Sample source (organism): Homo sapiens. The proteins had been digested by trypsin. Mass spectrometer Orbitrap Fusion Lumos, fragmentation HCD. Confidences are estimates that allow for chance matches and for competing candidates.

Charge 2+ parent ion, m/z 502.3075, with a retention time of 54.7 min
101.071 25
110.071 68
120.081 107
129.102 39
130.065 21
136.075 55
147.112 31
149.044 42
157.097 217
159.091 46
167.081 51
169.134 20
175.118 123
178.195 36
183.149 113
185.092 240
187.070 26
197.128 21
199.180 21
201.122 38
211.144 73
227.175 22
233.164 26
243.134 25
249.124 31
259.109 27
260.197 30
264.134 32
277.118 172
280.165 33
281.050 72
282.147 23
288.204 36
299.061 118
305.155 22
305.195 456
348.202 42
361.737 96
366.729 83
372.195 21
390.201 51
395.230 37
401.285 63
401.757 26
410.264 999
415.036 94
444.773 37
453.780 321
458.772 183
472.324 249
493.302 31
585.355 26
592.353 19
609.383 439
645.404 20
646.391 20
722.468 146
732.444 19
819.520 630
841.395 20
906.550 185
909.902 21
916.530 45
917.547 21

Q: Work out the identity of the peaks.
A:
410.264	y7++
819.520	y7
305.195	y5++
609.383	y5
453.780	y8++
472.324	y4
185.092	b2
157.097	a2
906.550	y8
722.468	y6
175.118	y1
183.149	int. PL-CO
361.737	y6++
211.144	int. PL
110.071	Imm-H
401.285	y3
167.081	b2-H2O
348.202	int. PLH
444.773	y8-H2O++
395.230	b4
288.204	y2
264.134	b3-H2O
493.302	precursor-H2O++
282.147	b3
227.175	int. LL
199.180	int. LL-CO
645.404	int. PLHALL
592.353	y5-NH3

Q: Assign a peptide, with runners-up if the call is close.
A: PSPLHALLR, firm, 99%

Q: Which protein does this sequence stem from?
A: Death-associated protein kinase 1 (DAPK1, P53355), residues 1355 to 1363.

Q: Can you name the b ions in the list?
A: b2, b3 and b4.

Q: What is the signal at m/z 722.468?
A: m/z 722.468 is assigned as y6, that is, the last 6 residues (LHALLR), charge 1+.

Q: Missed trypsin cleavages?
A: The peptide contains none.